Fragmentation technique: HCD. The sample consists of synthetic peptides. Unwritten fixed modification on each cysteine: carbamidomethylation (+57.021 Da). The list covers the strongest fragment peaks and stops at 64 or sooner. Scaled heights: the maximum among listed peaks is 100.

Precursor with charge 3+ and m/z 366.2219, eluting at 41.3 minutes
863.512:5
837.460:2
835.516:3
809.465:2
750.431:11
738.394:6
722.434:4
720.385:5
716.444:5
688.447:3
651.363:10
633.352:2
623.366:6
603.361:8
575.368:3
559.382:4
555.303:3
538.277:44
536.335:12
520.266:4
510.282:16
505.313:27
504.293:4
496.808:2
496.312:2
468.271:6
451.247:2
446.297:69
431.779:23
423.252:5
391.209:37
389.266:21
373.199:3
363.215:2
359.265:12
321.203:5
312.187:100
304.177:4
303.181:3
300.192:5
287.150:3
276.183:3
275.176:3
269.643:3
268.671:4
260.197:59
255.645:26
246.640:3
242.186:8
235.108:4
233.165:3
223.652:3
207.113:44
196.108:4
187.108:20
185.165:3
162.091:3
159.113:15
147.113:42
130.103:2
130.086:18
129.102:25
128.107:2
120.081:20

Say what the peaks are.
[(120.081, "immonium F"), (129.102, "y1-H2O"), (130.086, "y1-NH3"), (147.113, "y1"), (159.113, "int(SV-CO)"), (187.108, "int(SV)"), (196.108, "b3²⁺"), (207.113, "a2"), (223.652, "y4²⁺"), (235.108, "b2"), (242.186, "y2-H2O"), (260.197, "y2"), (269.643, "b4²⁺"), (276.183, "int(FR-CO)"), (300.192, "int(ISV)"), (304.177, "int(FR)"), (359.265, "y3"), (363.215, "a3"), (373.199, "b3-H2O"), (391.209, "b3"), (431.779, "y7²⁺"), (446.297, "y4"), (451.247, "int(FRF)"), (496.312, "y8-H2O²⁺"), (504.293, "int(RFIS)"), (505.313, "y8²⁺"), (510.282, "a4"), (520.266, "b4-H2O"), (538.277, "b4"), (559.382, "y5"), (623.366, "a5"), (633.352, "b5-H2O"), (651.363, "b5"), (720.385, "b6-H2O"), (738.394, "b6"), (809.465, "a7"), (837.460, "b7")]

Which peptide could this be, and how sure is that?
SFRFISVLK - 99%

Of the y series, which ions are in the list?
y1, y2, y3, y4, y5, y7 and y8.

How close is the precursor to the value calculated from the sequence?
Computed m/z 366.2220, giving -0.2 ppm error.

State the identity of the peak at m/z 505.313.
The annotation at m/z 505.313 is y8²⁺, which stands for the last 8 residues (FRFISVLK), charge 2+.

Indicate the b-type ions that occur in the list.
b2, b3, b4, b5, b6 and b7.